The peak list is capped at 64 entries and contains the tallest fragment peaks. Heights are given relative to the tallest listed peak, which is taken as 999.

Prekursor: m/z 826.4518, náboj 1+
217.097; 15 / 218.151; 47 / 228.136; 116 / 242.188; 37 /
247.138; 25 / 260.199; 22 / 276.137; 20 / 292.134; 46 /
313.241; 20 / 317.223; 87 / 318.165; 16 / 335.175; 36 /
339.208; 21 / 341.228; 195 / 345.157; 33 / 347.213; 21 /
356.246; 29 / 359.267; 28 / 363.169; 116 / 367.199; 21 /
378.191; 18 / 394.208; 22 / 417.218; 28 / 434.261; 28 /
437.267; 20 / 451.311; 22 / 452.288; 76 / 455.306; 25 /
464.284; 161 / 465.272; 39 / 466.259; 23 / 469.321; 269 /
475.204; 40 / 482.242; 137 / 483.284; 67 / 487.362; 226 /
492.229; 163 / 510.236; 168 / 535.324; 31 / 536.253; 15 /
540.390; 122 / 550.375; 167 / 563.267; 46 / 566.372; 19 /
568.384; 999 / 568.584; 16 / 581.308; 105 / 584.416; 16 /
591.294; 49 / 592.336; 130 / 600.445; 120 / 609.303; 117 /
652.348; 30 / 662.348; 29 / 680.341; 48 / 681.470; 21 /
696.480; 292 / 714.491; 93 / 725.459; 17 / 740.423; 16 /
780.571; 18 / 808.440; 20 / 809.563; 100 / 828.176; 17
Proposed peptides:
1) SFGAFVAK - 0.99
Formula: C40H59N9O10
Calculated monoisotopic mass: 825.4385 Da
Error: +7.3 ppm
Matched intensity: 31%
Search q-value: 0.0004
Species: Homo sapiens
Precursor neutral mass: 825.445 Da
Residues the ladder does not order: S1-F2
Ion assignments: 218.15 = y2, 276.14 = FGA internal, 292.13 = b3, 317.22 = y3, 335.18 = a4, 345.16 = b4-H2O, 363.17 = b4, 464.28 = y4, 482.24 = a5, 492.23 = b5-H2O, 510.24 = b5, 535.32 = y5, 581.31 = a6, 591.29 = b6-H2O, 592.34 = y6, 609.30 = b6, 652.35 = a7, 662.35 = b7-H2O, 680.34 = b7, 808.44 = p-H2O

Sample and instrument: The sample is from Homo sapiens. Islets lysed by bead beating in IGEPAL buffer; HLA-I complexes immunoprecipitated with W6/32 beads, peptides acid-eluted, 5 kDa filtered, C18 cleaned; nanoElute Aurora C18 60 min gradient on timsTOF SCP, DDA-PASEF. Recorded for this sample: material: pancreatic islets; clinical group: non-diabetic donor; treatment: none (untreated); extract: HLA class I-bound peptides (W6/32 immunoprecipitation). No protease was used to prepare these peptides. Acquisition was done on timsTOF SCP.